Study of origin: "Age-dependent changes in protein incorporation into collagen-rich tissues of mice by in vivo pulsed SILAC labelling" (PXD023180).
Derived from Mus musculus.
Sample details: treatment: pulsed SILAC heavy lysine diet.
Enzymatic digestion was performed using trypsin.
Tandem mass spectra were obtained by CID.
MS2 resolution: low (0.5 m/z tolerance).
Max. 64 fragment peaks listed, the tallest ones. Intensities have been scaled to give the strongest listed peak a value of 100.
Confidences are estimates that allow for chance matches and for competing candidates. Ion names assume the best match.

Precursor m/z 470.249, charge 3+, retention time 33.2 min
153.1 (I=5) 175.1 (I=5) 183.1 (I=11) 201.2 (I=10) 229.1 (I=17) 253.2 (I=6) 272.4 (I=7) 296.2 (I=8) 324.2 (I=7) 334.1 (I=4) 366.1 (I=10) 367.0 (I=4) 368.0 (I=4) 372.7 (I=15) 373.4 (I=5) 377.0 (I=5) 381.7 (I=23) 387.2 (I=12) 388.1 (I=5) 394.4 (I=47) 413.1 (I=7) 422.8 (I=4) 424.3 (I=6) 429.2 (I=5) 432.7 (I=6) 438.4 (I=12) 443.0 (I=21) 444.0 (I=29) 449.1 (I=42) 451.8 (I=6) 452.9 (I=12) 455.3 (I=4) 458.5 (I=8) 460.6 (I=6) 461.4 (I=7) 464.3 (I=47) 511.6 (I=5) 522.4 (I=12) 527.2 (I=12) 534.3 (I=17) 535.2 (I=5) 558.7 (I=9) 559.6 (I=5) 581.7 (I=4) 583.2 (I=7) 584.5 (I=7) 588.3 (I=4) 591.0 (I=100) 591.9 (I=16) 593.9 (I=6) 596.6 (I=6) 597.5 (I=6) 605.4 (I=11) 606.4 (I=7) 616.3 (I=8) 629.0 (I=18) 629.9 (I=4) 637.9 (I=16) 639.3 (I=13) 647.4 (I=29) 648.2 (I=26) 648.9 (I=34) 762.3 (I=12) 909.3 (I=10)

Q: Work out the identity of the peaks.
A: 153.1 is y(1)+, 387.2 is y(3)+, 534.3 is y(4)+, 909.3 is y(7)+, 455.3 is y(7)++, 522.4 is y(8)++, 591.0 is y(9)++, 394.4 is y(9)+++, 229.1 is b(2)+, 366.1 is b(3)+, 438.4 is b(7)++, 629.0 is b(10)++, 639.3 is y(10)-H2O++, 201.2 is a(2)+, 372.7 is b(6)-H2O++ or y(6)-H2O++, 381.7 is y(6)++ or b(6)++, 647.4 is y(5)+ or b(5)+, 762.3 is y(6)+ or b(6)+, 464.3 is prec-H2O+++, 535.2 is y(4)+ isotope

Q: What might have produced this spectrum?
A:
#1 LDHK(+6.02)FDLM(+15.99)YAK(+6.02) 0.99

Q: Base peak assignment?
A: For m/z 591.0, the assignment is y(9)++: the last 9 residues (HKFDLMYAK), charge 2+.